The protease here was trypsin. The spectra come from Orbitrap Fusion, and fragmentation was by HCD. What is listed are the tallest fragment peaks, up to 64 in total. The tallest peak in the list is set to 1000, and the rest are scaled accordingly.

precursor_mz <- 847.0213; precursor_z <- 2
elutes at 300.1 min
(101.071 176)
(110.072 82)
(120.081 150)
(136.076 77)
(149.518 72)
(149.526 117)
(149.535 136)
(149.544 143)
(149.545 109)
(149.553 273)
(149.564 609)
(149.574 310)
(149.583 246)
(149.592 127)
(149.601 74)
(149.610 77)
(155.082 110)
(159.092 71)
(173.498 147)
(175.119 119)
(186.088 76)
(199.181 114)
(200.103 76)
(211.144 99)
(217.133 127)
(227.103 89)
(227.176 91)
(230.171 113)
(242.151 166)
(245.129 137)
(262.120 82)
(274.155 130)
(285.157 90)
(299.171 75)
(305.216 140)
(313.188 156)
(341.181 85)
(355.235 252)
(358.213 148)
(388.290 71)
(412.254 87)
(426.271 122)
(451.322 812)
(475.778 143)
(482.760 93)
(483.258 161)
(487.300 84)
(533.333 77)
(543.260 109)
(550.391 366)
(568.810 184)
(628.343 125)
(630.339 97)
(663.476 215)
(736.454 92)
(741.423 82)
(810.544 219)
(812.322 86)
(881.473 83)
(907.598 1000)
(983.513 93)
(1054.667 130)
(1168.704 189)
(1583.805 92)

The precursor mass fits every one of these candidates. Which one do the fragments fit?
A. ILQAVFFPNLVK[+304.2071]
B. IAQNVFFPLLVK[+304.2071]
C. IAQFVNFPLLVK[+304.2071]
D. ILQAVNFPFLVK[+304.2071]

Selected: D, ILQAVNFPFLVK[+304.2071]. The counts of b and y ions that match are 7 for A, 4 for B, 4 for C and 10 for D.

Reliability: firm
Ion assignments:
ion	m/z
imm(Q)	101.071
imm(F)	120.081
a2	199.181
b2	227.176
internal-AVN	285.157
internal-QAV	299.171
tag ion	305.216
internal-LQA	313.188
b3	355.235
internal-PFL	358.213
b4	426.271
y1	451.322
y2	550.391
y3	663.476
y4	810.544
y5	907.598
y6	1054.667
y7	1168.704